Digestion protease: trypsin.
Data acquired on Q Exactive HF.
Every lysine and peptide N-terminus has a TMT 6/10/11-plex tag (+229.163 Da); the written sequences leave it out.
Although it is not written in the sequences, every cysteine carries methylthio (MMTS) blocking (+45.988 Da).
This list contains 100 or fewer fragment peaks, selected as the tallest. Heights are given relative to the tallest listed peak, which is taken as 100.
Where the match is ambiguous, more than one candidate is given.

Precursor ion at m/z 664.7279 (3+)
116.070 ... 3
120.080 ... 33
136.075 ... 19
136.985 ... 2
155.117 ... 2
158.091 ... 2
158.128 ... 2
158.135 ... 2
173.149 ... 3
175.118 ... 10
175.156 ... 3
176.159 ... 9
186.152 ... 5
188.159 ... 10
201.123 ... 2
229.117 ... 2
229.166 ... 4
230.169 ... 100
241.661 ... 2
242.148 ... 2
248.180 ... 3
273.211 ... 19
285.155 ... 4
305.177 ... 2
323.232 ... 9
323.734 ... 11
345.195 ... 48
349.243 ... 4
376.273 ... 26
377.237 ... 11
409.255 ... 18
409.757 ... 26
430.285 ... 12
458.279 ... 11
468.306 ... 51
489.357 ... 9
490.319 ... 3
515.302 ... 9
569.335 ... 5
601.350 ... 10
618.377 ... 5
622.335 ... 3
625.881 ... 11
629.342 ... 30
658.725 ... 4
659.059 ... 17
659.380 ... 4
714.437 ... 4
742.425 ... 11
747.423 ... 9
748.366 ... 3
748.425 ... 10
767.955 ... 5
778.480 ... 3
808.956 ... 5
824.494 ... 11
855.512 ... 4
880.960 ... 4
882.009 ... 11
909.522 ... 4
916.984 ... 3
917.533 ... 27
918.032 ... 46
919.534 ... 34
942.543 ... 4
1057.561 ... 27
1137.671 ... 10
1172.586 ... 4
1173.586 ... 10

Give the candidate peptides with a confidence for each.
DIGNIISDAMKK [almost certain, 99%]

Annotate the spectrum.
tag ion 230.169, int. IGN 285.155, b1 345.195, y1 376.273, a2 430.285, b2 458.279, y4^2 468.306, b3 515.302, y6^2 569.335, a4 601.350, y7^2 625.881, b4 629.342, precursor-18^3 658.725, precursor-17^3 659.059, b5 742.425, y10^2 767.955, b11^2 808.956, y11^2 824.494, b6 855.512, b7 942.543, b8 1057.561, y6 1137.671

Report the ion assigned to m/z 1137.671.
The identity of the m/z 1137.671 peak is y6: the last 6 residues (SDAMKK), charge 1+.

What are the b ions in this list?
b1, b2, b3, b4, b5, b6, b7, b8 and b11.

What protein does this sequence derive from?
60 kDa heat shock protein, mitochondrial (Hspd1, P63038, Mus musculus), residues 181 to 192 (other genes whose proteins hold it: 2).

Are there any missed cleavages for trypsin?
The missed-cleavage count is 1, with no cut after K11.